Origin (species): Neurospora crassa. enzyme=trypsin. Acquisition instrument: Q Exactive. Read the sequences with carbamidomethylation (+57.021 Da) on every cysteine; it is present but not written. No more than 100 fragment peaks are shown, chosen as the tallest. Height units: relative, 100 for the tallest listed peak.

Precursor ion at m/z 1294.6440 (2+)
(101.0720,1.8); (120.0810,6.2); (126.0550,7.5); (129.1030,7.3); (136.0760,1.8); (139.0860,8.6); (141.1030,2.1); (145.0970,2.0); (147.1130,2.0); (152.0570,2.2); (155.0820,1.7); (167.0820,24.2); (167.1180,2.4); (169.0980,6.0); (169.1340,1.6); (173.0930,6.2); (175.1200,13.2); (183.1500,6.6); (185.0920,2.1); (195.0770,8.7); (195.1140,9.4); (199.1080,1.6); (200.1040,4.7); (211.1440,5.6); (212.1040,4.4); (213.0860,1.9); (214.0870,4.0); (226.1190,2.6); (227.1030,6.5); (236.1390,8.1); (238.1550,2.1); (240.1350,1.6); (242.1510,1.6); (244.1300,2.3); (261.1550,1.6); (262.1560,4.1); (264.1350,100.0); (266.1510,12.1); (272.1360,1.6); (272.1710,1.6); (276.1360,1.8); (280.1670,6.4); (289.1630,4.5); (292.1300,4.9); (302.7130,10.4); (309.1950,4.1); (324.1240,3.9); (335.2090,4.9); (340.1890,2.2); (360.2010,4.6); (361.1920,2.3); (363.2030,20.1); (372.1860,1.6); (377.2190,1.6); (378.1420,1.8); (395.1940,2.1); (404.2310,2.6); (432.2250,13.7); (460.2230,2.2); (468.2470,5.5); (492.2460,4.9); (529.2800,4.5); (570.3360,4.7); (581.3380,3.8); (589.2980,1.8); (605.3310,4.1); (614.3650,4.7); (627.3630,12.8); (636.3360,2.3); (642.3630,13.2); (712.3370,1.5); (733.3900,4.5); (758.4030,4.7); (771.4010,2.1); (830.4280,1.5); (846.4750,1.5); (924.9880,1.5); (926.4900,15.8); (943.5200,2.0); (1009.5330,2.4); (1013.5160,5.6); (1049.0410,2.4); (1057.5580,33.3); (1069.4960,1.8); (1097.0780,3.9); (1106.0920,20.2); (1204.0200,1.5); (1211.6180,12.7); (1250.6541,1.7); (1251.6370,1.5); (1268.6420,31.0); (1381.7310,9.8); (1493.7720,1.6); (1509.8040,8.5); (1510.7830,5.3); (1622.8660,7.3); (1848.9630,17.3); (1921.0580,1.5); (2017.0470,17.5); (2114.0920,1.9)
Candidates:
* LPS[+79.9663]PPPAPEIQIGPTSPAMGPIANR | 0.90
Mods: phosphorylation on S3 | Calculated monoisotopic mass: 2587.2870 Da | Error: -5.2 ppm | Intensity explained: 58% | Source protein: Mob1 family protein (mob1-2, Q7S9M7) | Measured neutral mass: 2587.273 Da | Stretches of unproven order: L1-P2, P6-A7, P8-E9, P14-T15, P17-A18, P21-I22
Fragment annotation:
101.0720 → Q immonium
141.1030 → internal-PA-CO
155.0820 → internal-GP
167.0820 → internal-SP-H2O
167.1180 → internal-PP-CO
169.0980 → internal-PA
175.1200 → y1
183.1500 → a2
185.0920 → internal-SP
195.1140 → internal-PP
199.1080 → internal-PT
211.1440 → b2
227.1030 → internal-PE
242.1510 → internal-IQ
266.1510 → internal-PPA
272.1360 → y2-NH3
280.1670 → b3-H3PO4
289.1630 → y2
340.1890 → internal-PEI
360.2010 → y3
363.2030 → internal-PPPA
377.2190 → b4-H3PO4
378.1420 → b3
395.1940 → internal-PAPE
468.2470 → internal-PEIQ
492.2460 → internal-PPAPE
570.3360 → y5
589.2980 → internal-PPPAPE
605.3310 → internal-PPAPEI
627.3630 → y6
636.3360 → internal-PAPEIQ
642.3630 → b7-H3PO4
758.4030 → y7
924.9880 → y18++
926.4900 → y9
1013.5160 → y10
1049.0410 → y21-NH3++
1057.5580 → y21++
1097.0780 → y22-H2O++
1106.0920 → y22++
1211.6180 → y12
1250.6541 → y13-H2O
1251.6370 → y13-NH3
1268.6420 → y13
1381.7310 → y14
1509.8040 → y15
1622.8660 → y16
1848.9630 → y18
2017.0470 → y20
2114.0920 → y21